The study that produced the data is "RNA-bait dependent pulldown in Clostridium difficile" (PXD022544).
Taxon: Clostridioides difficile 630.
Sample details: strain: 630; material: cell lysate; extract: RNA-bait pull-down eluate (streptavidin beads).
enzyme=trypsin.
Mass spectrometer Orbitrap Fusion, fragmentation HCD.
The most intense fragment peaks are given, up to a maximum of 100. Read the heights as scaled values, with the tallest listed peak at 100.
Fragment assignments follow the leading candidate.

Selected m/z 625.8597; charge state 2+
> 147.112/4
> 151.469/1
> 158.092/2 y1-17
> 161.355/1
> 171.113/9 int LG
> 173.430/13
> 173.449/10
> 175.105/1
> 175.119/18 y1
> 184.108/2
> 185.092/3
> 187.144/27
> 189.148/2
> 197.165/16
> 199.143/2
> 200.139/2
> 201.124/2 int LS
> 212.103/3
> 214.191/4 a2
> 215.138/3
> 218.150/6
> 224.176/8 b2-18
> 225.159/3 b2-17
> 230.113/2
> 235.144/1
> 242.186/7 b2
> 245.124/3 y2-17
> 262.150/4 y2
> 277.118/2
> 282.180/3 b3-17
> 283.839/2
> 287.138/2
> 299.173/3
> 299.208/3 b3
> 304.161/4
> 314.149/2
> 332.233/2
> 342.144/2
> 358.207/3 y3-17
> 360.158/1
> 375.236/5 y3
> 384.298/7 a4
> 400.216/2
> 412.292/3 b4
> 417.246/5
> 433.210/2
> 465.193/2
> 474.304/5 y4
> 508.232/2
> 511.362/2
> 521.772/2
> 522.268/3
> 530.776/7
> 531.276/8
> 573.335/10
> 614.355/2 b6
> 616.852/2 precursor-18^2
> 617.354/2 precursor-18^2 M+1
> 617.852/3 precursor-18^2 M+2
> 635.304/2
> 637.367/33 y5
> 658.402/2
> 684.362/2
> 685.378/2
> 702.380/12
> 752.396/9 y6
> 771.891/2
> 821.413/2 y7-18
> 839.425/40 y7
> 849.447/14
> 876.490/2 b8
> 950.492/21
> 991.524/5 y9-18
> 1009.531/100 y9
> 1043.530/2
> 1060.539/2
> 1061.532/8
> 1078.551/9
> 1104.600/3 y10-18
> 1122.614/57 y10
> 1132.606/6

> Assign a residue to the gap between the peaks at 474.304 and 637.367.
Gap: 163.063 | Match: tyrosine (Y) | Residue mass: 163.063

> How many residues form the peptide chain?
Number of residues: 11.

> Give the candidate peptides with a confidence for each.
KLGLSDYVISR (confidence 0.99)

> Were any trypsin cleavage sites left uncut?
1, after K1.

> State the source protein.
Endonuclease MutS2 (mutS2, Q189Q3), residues 497 to 507.